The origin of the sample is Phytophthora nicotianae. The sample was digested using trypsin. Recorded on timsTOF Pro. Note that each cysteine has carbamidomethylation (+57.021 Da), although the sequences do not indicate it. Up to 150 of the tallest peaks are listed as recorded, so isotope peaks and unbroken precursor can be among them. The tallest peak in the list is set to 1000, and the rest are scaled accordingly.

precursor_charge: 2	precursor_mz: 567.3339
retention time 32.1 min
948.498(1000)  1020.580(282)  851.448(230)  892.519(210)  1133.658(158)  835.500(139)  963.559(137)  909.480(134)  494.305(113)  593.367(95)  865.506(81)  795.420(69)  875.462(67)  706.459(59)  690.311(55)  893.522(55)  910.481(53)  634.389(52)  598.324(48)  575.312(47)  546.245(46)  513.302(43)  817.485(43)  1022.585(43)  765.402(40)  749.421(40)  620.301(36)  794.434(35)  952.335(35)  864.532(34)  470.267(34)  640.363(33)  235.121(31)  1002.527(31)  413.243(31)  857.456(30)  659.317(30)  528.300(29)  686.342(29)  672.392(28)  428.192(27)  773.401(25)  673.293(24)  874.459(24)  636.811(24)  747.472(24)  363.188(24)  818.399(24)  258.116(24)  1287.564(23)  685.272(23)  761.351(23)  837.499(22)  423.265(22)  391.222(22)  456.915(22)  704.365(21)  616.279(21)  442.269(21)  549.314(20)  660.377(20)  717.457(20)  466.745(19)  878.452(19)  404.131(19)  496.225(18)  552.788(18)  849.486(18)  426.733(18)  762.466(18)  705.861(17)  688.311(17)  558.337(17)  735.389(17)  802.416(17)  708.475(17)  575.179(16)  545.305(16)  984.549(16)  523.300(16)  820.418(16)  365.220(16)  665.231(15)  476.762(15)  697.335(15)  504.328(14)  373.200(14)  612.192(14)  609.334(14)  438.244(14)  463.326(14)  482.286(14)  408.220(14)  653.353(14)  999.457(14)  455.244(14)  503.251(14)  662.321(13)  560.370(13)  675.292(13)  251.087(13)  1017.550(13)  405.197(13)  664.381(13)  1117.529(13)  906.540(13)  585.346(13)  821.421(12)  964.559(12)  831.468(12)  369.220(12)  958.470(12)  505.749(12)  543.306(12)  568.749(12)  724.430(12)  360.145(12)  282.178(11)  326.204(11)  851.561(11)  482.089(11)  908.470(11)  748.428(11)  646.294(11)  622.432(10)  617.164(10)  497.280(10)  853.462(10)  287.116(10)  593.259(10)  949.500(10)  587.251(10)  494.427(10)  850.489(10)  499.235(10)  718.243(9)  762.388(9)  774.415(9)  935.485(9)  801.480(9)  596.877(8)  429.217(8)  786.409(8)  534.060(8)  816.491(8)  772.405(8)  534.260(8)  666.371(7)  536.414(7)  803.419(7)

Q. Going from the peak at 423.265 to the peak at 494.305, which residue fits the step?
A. The gap amounts to 71.040; the matching residue is alanine (A) at residue mass 71.037.

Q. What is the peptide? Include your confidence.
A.
1) LGAGEIVAYLK (prob. 0.99)

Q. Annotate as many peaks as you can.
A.
413.24  internal EIVA
423.27  y3
438.24  y8-NH3^2+
482.29  y9^2+
494.31  y4
523.30  b6-H2O
558.34  parent-H2O^2+
593.37  y5
640.36  b7
706.46  y6
817.49  y7-H2O
835.50  y7
874.46  b9
892.52  y8
893.52  y8 iso1
963.56  y9
964.56  y9 iso1
1020.58  y10

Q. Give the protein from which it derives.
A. Dolichol-phosphate mannosyltransferase subunit 1 (AM587_10015117, A0A0W8CL21), residues 221 to 231 (other genes whose proteins hold it: 2).

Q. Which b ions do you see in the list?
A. b7 and b9.

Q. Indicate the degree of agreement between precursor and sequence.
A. Calc. m/z 567.3319, error +3.6 ppm.